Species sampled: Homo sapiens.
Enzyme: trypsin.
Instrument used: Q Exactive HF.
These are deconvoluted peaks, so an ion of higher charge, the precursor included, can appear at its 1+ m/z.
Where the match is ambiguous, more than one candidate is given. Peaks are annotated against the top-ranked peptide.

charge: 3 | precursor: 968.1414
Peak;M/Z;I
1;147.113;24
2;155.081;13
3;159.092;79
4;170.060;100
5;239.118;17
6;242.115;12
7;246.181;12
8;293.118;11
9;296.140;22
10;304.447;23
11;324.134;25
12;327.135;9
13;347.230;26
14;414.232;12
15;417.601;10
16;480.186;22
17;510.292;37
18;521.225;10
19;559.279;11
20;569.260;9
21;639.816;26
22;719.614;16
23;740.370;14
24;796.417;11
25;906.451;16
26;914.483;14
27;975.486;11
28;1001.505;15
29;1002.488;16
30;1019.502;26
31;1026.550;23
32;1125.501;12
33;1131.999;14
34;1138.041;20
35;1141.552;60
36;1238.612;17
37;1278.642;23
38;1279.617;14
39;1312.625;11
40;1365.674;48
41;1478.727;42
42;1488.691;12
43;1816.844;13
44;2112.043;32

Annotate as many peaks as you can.
147.11 = y1, 246.18 = y2, 347.23 = y3, 510.29 = y4, 1026.55 = y9, 1141.55 = y10, 1278.64 = y11, 639.82 = y11++, 1365.67 = y12, 1478.73 = y13, 796.42 = y14++, 2112.04 = y18, 1138.04 = y19++, 1132.00 = b20-NH3++, 155.08 = PG internal, 242.12 = PGS internal, 327.14 = YY internal, 521.23 = YEVE internal, 569.26 = LYYE internal, 159.09 = imm. W

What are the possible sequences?
WPGSSLYYEVEILSHDSTSQLYTVK
Est. probability: 0.99
Other possibilities: nothing close

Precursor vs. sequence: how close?
Theoretical m/z = 968.1430, thus error = -1.7 ppm.

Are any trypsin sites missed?
The peptide contains none.

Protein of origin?
Delta(14)-sterol reductase LBR (LBR, Q14739), residues 16 to 40.

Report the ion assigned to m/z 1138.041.
Assignment for m/z 1138.041: y19++, i.e. the last 19 residues (YYEVEILSHDSTSQLYTVK), charge 2+.